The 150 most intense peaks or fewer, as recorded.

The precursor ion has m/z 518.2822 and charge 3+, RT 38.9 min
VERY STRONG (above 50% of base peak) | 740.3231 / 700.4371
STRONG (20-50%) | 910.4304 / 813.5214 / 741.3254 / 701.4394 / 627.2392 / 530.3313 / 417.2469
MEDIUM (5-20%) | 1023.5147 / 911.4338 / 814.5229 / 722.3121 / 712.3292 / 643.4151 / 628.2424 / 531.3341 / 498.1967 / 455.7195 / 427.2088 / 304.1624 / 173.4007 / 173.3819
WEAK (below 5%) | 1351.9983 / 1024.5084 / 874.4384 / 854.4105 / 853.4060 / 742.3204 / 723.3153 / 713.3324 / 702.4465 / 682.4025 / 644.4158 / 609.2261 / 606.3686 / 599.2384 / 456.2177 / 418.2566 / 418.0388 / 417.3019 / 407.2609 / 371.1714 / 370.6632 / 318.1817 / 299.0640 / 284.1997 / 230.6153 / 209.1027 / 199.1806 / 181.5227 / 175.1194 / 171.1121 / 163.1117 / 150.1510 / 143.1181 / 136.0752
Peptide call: HASSDELLGLLLER
Chance of being right: 0.99
Modified residues: none
Molecular formula: C67H113N19O23
Calculated monoisotopic mass: 1551.8257 Da
Bonds covered: 10 of 13
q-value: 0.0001
Protein: N-glycosyltransferase (FEAC_09540, A0A0D8FY92)
Taxon: Ferrimicrobium acidiphilum
Identified fragments:
| m/z | ion |
|---|---|
| 143.12 | internal LG-CO |
| 171.11 | internal LG |
| 175.12 | y1 |
| 209.10 | b2 |
| 284.20 | internal LLG |
| 304.16 | y2 |
| 370.66 | b7²⁺ |
| 407.26 | y7²⁺ |
| 417.25 | y3 |
| 427.21 | b8²⁺ |
| 455.72 | b9²⁺ |
| 456.22 | b9²⁺ 13C |
| 498.20 | b5 |
| 530.33 | y4 |
| 531.33 | y4 13C |
| 609.23 | b6-H2O |
| 627.24 | b6 |
| 628.24 | b6 13C |
| 643.42 | y5 |
| 644.42 | y5 13C |
| 700.44 | y6 |
| 701.44 | y6 13C |
| 702.45 | y6 13C2 |
| 712.33 | a7 |
| 713.33 | a7 13C |
| 722.31 | b7-H2O |
| 723.32 | b7-H2O 13C |
| 740.32 | b7 |
| 741.33 | b7 13C |
| 813.52 | y7 |
| 814.52 | y7 13C |
| 853.41 | b8 |
| 854.41 | b8 13C |
| 910.43 | b9 |
| 911.43 | b9 13C |
| 1023.51 | b10 |

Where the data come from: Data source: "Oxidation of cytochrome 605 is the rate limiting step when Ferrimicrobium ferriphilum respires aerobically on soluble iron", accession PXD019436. Biological source: Ferrimicrobium acidiphilum DSM 19497. Conditions of this sample: run type: fraction series; strain: DSM 19497; material: cells; fraction: basic reverse phase fraction 11. Digest: trypsin. Mass spectrometer: Orbitrap Fusion. Fragmentation method: HCD.